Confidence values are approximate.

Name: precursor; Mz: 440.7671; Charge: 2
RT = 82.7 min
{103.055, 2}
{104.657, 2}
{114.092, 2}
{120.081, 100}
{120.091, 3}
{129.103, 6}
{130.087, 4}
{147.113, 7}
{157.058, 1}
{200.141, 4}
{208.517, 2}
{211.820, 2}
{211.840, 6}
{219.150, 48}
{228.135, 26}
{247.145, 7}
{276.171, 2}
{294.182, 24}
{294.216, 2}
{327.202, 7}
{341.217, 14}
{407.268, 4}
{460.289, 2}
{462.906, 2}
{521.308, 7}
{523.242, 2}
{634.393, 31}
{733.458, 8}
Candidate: FVINIFK (confidence 0.99)
Modified residues: none
Elemental formula: C45H69N9O9
Intensity explained: 91%
Bonds covered: 6 of 6
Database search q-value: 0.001
From protein: 1-acyl-sn-glycerol-3-phosphate acyltransferase (CD630_18170, Q187C7)
Protein positions: 6-12
Residues the ladder does not order: none
Peak annotations:
- 120.081: Imm-F
- 129.103: y1-H2O
- 130.087: y1-NH3
- 147.113: y1
- 200.141: internal IN-CO
- 219.150: a2
- 228.135: internal IN
- 247.145: b2
- 276.171: y2-H2O
- 294.182: y2
- 327.202: internal VIN
- 341.217: internal INI
- 407.268: y3
- 521.308: y4
- 634.393: y5
- 733.458: y6

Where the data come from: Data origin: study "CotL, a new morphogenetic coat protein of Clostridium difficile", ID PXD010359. Organism of origin: Clostridioides difficile 630. The sample: strain: 630; material: spores; extract: total spore proteins, urea 8 M. For digestion, trypsin was used. The instrument in this experiment was Q Exactive HF; ions were fragmented by HCD.